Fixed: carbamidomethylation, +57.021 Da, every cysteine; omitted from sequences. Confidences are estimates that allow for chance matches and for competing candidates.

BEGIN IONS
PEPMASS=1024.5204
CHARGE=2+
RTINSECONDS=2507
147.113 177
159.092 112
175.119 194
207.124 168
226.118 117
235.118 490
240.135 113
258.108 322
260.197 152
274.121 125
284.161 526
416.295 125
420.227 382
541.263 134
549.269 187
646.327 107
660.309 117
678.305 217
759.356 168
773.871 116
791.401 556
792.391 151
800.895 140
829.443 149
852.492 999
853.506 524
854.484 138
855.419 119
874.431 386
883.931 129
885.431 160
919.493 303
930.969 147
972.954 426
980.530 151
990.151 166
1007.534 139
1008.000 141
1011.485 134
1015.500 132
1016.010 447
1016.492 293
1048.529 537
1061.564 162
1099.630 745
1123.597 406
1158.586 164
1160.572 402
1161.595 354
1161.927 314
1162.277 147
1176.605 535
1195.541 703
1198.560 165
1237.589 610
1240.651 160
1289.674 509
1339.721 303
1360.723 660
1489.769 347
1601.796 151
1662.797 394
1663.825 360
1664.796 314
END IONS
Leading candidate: TSIEQEALQEKLEECLK [99%]
Modifications: only the fixed ones; Monoisotopic mass: 2047.0143 Da; Matched intensity: 35%; Species: Homo sapiens; Observed mass: 2047.026 Da
Interpreted peaks:
- 147.113: y1
- 260.197: y2
- 284.161: b3-H2O
- 420.227: y3
- 541.263: b5-H2O
- 549.269: y4
- 660.309: y5-H2O
- 678.305: y5
- 759.356: b7
- 791.401: y6
- 800.895: y13-NH3 2+
- 855.419: b8-NH3
- 919.493: y7
- 1015.500: precursor-H2O 2+
- 1016.010: precursor-NH3 2+
- 1048.529: y8
- 1158.586: y9-H2O
- 1176.605: y9
- 1289.674: y10
- 1360.723: y11
- 1489.769: y12

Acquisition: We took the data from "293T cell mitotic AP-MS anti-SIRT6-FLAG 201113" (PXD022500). Species of origin: Homo sapiens. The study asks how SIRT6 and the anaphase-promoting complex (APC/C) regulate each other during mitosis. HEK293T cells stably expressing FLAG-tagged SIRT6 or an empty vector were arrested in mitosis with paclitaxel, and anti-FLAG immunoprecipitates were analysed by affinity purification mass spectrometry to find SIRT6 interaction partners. Conditions of this sample: strain: HEK293T; material: cells; treatment: paclitaxel (mitotic arrest); time: mitosis; medium: DMEM with 10% fetal bovine serum; extract: anti-FLAG immunoprecipitation, in-gel digest. enzyme=trypsin. The instrument was Q Exactive HF, and the fragmentation method was HCD.